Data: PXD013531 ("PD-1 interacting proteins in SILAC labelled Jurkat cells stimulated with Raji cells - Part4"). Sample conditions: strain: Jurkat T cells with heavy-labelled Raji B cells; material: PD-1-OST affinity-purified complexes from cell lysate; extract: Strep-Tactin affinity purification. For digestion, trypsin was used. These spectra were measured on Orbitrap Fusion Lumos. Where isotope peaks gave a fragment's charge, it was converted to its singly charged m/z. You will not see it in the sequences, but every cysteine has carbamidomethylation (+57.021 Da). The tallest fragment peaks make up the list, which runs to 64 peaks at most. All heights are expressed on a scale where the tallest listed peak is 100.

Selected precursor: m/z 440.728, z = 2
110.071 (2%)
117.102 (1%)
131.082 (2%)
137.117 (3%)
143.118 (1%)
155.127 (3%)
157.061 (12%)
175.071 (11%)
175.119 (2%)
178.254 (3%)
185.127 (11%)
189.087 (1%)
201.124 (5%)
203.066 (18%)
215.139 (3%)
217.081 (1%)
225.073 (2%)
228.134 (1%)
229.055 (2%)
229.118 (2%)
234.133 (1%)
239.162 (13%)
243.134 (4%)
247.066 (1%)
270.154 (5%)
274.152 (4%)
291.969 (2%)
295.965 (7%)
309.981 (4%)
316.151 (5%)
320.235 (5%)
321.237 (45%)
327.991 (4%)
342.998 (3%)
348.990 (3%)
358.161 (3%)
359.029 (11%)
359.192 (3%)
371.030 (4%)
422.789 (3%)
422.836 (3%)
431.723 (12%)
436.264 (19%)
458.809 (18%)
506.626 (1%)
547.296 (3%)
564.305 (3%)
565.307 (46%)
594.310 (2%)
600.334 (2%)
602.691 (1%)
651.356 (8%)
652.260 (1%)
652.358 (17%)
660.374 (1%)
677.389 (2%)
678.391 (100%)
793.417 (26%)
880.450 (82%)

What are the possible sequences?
{"SDLEDK[Label:13C(6)15N(2)]R[Label:13C(6)15N(4)]": 0.99}

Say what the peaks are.
m/z 185.127: y1
m/z 321.237: y2
m/z 436.264: y3
m/z 565.307: y4
m/z 678.391: y5
m/z 793.417: y6
m/z 203.066: b2
m/z 316.151: b3
m/z 547.296: y4-H2O
m/z 274.152: y4-H2O(2+)
m/z 660.374: y5-H2O
m/z 175.071: a2
m/z 431.723: precursor-H2O(2+)
m/z 880.450: precursor
m/z 201.124: internal DL-CO
m/z 215.139: internal LE-CO
m/z 229.118: internal DL
m/z 243.134: internal LE
m/z 358.161: internal DLE

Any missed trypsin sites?
It has none.

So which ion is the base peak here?
Peak m/z 678.391 -> y5: the last 5 residues (LEDKR), charge 1+.

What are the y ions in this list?
y1, y2, y3, y4, y5 and y6.

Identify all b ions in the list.
b2 and b3.